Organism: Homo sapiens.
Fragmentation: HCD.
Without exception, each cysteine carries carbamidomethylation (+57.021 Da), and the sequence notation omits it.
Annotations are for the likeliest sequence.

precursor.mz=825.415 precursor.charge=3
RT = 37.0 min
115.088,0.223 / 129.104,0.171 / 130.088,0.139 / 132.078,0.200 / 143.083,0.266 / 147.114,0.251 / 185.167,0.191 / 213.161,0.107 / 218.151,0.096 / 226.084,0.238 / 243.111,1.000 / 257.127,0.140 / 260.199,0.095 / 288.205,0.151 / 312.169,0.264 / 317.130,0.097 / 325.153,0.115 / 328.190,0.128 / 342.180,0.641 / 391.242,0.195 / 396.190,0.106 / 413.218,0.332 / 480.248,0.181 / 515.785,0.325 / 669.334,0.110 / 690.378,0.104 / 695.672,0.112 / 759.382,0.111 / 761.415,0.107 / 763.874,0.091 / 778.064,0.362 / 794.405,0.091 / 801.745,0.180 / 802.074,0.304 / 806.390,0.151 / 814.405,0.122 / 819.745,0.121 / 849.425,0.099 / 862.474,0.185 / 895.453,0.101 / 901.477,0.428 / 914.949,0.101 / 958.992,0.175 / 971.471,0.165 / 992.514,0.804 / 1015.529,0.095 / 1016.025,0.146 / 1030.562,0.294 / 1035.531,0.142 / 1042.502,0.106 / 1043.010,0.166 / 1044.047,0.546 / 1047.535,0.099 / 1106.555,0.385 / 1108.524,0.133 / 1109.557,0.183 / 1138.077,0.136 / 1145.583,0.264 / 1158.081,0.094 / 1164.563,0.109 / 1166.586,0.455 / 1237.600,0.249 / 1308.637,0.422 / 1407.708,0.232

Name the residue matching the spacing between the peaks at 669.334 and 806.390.
The difference is 137.056, which corresponds to histidine (H), residue mass 137.059.

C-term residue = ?
Lysine, i.e. K.

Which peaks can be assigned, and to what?
y(1) at 147.114, y(2) at 260.199, y(3) at 391.242, y(5) at 669.334, y(6) at 806.390, y(8) at 1047.535, y(14)++ at 901.477, y(15)++ at 958.992, y(16)++ at 1015.529, y(17)++ at 1044.047, y(18)++ at 1109.557, y(19)++ at 1138.077, y(20)++ at 1166.586, y(20)+++ at 778.064, b(2) at 143.083, b(4) at 257.127, b(19)++ at 1042.502, b(21)++ at 1164.563, y(1)-H2O at 129.104, y(1)-NH3 at 130.088, y(17)-NH3++ at 1035.531, y(20)-NH3++ at 1158.081, a(2) at 115.088, parent-NH3+++ at 819.745, internal AGGM at 317.130, y(16)++ 13C at 1016.025, b(19)++ 13C at 1043.010

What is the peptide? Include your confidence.
AAGGMGLDLRPHNHLQHYDMLK [0.99]